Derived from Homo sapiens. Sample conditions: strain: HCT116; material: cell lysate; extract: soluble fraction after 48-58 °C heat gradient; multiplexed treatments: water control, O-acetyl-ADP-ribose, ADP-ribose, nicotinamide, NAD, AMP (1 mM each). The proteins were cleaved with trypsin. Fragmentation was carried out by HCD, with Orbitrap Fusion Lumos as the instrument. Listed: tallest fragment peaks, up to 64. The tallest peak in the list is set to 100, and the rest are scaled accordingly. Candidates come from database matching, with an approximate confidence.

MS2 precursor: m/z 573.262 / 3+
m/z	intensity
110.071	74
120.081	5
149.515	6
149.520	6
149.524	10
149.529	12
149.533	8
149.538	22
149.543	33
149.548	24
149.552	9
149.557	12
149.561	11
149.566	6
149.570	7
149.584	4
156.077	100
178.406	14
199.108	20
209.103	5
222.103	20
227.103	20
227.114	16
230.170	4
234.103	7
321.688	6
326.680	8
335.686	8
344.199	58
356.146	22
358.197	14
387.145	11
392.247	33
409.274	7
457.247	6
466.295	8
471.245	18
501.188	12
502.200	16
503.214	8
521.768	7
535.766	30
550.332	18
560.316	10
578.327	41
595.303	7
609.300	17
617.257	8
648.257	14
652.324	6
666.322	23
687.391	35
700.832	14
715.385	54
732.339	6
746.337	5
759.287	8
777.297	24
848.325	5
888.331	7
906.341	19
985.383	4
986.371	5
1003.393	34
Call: [TMTpro]-SWHPEEFNC[Carbamidomethyl]AH [0.99]
Modifications: a TMTpro tag on the N-terminus and carbamidomethylation on C9; Formula: C70[13C]7H105N19[15N]2O22S; Share of listed intensity explained: 67%; Backbone bonds with an ion: 10 of 10; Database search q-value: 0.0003; From protein: PDZ and LIM domain protein 5 (PDLIM5, Q96HC4); Residues: 438-448; Neutral mass: 1716.764 Da; Peptide ends: one end was not made by the enzyme
Marked peaks:
110.071	74	imm. H
120.081	5	imm. F
149.515	6	?
149.520	6	?
149.524	10	?
149.529	12	?
149.533	8	?
149.538	22	?
149.543	33	?
149.548	24	?
149.552	9	?
149.557	12	?
149.561	11	?
149.566	6	?
149.570	7	?
149.584	4	?
156.077	100	y1
178.406	14	?
199.108	20	int PE-CO
209.103	5	y2-H2O
222.103	20	?
227.103	20	int PE
227.114	16	y2
230.170	4	?
234.103	7	?
321.688	6	?
326.680	8	?
335.686	8	?
344.199	58	?
356.146	22	int PEE
358.197	14	b3++
387.145	11	y3
392.247	33	b1
409.274	7	?
457.247	6	?
466.295	8	?
471.245	18	b5++
501.188	12	y4
502.200	16	y8++
503.214	8	int PEEF
521.768	7	?
535.766	30	b6++
550.332	18	a2
560.316	10	b2-H2O
578.327	41	b2
595.303	7	?
609.300	17	b7++
617.257	8	int PEEFN
648.257	14	y5
652.324	6	?
666.322	23	b8++
687.391	35	a3
700.832	14	?
715.385	54	b3
732.339	6	?
746.337	5	b9++
759.287	8	y6-H2O
777.297	24	y6
848.325	5	?
888.331	7	y7-H2O
906.341	19	y7
985.383	4	y8-H2O
986.371	5	y8-NH3
1003.393	34	y8